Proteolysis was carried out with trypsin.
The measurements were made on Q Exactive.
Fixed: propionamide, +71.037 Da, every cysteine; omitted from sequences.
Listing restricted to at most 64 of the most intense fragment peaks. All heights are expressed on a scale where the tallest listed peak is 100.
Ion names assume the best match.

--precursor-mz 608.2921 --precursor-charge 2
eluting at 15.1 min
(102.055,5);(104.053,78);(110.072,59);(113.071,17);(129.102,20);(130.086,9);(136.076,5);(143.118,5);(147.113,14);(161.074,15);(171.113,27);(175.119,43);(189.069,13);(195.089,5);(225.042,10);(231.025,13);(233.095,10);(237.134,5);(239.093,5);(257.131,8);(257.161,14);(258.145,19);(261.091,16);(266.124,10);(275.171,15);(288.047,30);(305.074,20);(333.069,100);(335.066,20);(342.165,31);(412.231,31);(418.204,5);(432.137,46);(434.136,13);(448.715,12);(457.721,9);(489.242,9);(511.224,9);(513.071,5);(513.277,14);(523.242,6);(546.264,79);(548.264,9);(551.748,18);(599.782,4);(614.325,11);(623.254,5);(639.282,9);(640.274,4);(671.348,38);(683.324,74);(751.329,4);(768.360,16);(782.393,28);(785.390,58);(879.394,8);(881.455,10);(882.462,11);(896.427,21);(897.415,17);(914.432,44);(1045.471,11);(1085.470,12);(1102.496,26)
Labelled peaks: imm E at 102.055; imm M at 104.053; imm H at 110.072; y1-H2O at 129.102; y1-NH3 at 130.086; a2 at 143.118; y1 at 147.113; internal-GM-CO at 161.074; b2 at 171.113; internal-GM at 189.069; internal-ME-CO at 233.095; y2-H2O at 257.161; y2-NH3 at 258.145; internal-ME at 261.091; internal-HQ at 266.124; y2 at 275.171; y3 at 412.231; y8-H2O++ at 448.715; y8++ at 457.721; y4 at 513.277; y9++ at 523.242; y10++ at 551.748; prec-NH3++ at 599.782; y5 at 614.325; y6 at 671.348; y7-NH3 at 768.360; y7 at 785.390; y8-H2O at 896.427; y8-NH3 at 897.415; y8 at 914.432; y9 at 1045.471; y10-NH3 at 1085.470; y10 at 1102.496
ID: LGMENGTTHQK (prob. 85%); alternatively IGMENGTTHQK (prob. 15%)
Mass alone cannot separate the I and L versions.
Modifications: none
Theoretical neutral mass: 1214.5714 Da
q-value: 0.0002
Observed mass: 1214.570 Da
Order taken from the database: none